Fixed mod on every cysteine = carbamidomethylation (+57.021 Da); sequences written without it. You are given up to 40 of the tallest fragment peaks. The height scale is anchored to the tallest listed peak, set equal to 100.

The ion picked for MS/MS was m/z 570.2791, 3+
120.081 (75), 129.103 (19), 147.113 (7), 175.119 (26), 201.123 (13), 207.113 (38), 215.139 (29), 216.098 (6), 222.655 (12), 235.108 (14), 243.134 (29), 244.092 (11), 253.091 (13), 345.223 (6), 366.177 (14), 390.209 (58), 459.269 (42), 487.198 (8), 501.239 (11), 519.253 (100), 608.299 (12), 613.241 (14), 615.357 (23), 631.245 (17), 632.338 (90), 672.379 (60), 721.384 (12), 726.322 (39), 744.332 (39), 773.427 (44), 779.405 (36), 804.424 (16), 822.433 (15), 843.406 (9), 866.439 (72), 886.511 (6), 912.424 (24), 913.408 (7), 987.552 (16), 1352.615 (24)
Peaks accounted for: 175.119 (y1), 390.209 (y3), 519.253 (y4), 632.338 (y5), 779.405 (y6), 866.439 (y7), 235.108 (b2), 487.198 (b4), 631.245 (b6), 744.332 (b7), 843.406 (b8), 501.239 (y4-H2O), 613.241 (b6-H2O), 726.322 (b7-H2O), 912.424 (b9-H2O), 207.113 (a2), 201.123 (internal SL), 215.139 (internal LE-CO), 216.098 (internal SQ), 243.134 (internal LE), 253.091 (internal HD), 120.081 (imm F)
First choice: SFHDGSLVSFLESQR (99%)
Modified residues: none
Share of listed intensity explained: 69%
Cleavages seen: 10 of 14
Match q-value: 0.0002
Observed mass: 1707.815 Da

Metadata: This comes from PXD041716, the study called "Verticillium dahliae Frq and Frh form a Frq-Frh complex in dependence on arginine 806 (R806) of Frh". Species of origin: Verticillium dahliae JR2. Mycelia grown 2 days in simulated xylem medium in light; GFP-trap pull-down; chloroform-methanol extraction; trypsin digestion with RapiGest; StageTip cleanup; LC-MS/MS on Q Exactive HF (HCD); MaxQuant/Perseus label-free analysis. Recorded for this sample: strain: JR2; material: mycelium; medium: simulated xylem medium; time: 2 days; extract: GFP pull-down eluate. enzyme=trypsin. Instrument used: Q Exactive HF. Note that fragments of known charge are reported as if singly charged.